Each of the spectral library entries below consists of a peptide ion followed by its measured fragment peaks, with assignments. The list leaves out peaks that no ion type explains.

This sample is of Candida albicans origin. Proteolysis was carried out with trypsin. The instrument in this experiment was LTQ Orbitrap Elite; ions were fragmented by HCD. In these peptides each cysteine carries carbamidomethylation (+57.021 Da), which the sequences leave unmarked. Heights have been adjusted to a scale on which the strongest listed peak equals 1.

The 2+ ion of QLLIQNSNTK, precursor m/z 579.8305
101.072/0.296 = a_1; 129.103/1.000 = y_1-H2O; 130.087/0.399 = y_1-NH3; 147.114/0.762 = y_1; 214.156/0.710 = a_2; 224.140/0.330 = b_2-H2O; 242.151/0.382 = b_2; 355.236/0.210 = b_3; 563.285/0.418 = y_5; 570.826/0.300 = parent-H2O^2;
674.315/0.302 = y_6-NH3; 691.341/0.429 = y_6; 804.428/0.400 = y_7; 917.506/0.386 = y_8
Match confidence: 99%

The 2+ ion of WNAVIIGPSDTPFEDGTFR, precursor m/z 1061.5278
120.082/0.722 = F immonium; 159.092/0.434 = W immonium; 175.120/0.387 = y_1; 217.135/0.191 = int PF-CO; 245.129/0.182 = int PF; 285.158/0.251 = int NAV; 301.132/0.452 = b_2; 372.169/0.969 = b_3; 374.173/0.289 = int PFE; 443.245/0.139 = a_4;
471.237/0.377 = b_4; 480.260/0.537 = y_4; 1069.494/0.374 = y_9; 1368.615/0.463 = y_12; 1425.642/1.000 = y_13; 1538.721/0.486 = y_14; 1651.812/0.248 = y_15
Match confidence: 90%

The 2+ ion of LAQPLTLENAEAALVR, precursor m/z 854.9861
101.072/0.961 = Q immonium; 157.135/0.223 = a_2; 175.120/0.327 = y_1; 183.151/0.500 = int PL-CO; 185.130/0.313 = b_2; 187.146/0.117 = int LT-CO; 211.146/0.367 = int PL; 215.140/0.110 = int LT; 294.184/0.166 = int PLT-H2O; 312.195/0.204 = int PLT;
313.189/0.242 = b_3; 529.351/0.147 = y_5; 658.394/0.149 = y_6; 689.896/0.113 = y_13-H2O^2; 698.898/0.257 = y_13^2; 729.431/0.121 = y_7; 753.922/0.252 = y_14-H2O^2; 843.474/0.321 = y_8; 972.516/0.491 = y_9; 1085.601/0.459 = y_10;
1186.651/0.577 = y_11; 1299.732/0.133 = y_12; 1396.791/1.000 = y_13
Match confidence: 99%

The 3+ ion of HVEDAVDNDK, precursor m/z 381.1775
110.072/1.000 = H immonium; 129.103/0.441 = y_1-H2O; 130.087/0.247 = y_1-NH3; 147.114/0.404 = y_1; 209.141/0.642 = a_2; 230.079/0.163 = int DN; 237.136/0.716 = b_2; 244.131/0.096 = y_2-H2O; 262.141/0.429 = y_2; 348.168/0.210 = b_3-H2O;
359.158/0.123 = y_3-NH3; 366.179/0.132 = b_3; 376.185/0.340 = y_3; 474.187/0.148 = y_4-NH3; 481.207/0.745 = b_4; 491.213/0.823 = y_4; 524.250/0.185 = a_5; 534.233/0.074 = b_5-H2O; 552.245/0.486 = b_5; 590.280/0.147 = y_5
Match confidence: 99%